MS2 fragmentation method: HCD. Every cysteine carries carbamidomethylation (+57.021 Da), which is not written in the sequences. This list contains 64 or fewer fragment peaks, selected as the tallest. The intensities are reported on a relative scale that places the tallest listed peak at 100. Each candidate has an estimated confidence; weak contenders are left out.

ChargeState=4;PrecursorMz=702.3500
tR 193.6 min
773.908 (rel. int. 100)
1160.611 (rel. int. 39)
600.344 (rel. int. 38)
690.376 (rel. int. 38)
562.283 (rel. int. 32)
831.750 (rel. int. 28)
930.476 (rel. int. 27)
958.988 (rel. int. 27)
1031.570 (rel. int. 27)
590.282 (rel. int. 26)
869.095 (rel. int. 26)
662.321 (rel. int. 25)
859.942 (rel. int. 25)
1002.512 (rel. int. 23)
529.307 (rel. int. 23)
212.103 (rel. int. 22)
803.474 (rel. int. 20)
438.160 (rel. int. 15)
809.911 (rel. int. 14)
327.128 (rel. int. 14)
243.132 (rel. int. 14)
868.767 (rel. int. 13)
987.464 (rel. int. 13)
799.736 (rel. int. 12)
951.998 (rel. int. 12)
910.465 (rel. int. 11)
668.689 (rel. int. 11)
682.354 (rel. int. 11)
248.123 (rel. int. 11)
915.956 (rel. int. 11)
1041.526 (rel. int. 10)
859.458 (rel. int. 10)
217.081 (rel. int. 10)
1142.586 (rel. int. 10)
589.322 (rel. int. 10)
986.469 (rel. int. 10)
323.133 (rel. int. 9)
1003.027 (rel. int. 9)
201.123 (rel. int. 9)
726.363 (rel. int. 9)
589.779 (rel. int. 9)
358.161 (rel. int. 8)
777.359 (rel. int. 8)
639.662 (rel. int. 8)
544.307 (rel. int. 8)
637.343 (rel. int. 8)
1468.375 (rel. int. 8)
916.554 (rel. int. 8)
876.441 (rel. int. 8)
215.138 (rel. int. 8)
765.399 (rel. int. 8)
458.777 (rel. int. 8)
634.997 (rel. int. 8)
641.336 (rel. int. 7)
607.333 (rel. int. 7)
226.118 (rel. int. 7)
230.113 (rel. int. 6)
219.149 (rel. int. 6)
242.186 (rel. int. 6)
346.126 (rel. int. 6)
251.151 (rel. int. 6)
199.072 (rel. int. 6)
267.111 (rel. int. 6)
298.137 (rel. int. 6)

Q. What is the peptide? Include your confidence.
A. AIEPNDYTGKVSEEIEDIIKKGETQ (confidence 0.99)

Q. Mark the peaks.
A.
m/z 230.113: y2-H2O
m/z 248.123: y2
m/z 327.128: int PND
m/z 346.126: int SEE
m/z 358.161: int IED
m/z 458.777: y8²⁺
m/z 562.283: y5
m/z 634.997: y17³⁺
m/z 637.343: y11²⁺
m/z 668.689: y18³⁺
m/z 690.376: y6
m/z 803.474: y7
m/z 809.911: y14²⁺
m/z 831.750: y22³⁺
m/z 859.458: y15²⁺
m/z 916.554: y8
m/z 951.998: y17²⁺
m/z 1002.512: y18²⁺
m/z 1031.570: y9
m/z 1142.586: y10-H2O
m/z 1160.611: y10

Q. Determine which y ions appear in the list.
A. y2, y5, y6, y7, y8, y9, y10, y11, y14, y15, y17, y18 and y22.

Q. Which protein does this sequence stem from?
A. Gamma-glutamylcyclotransferase (GGCT, O75223), residues 162 to 186.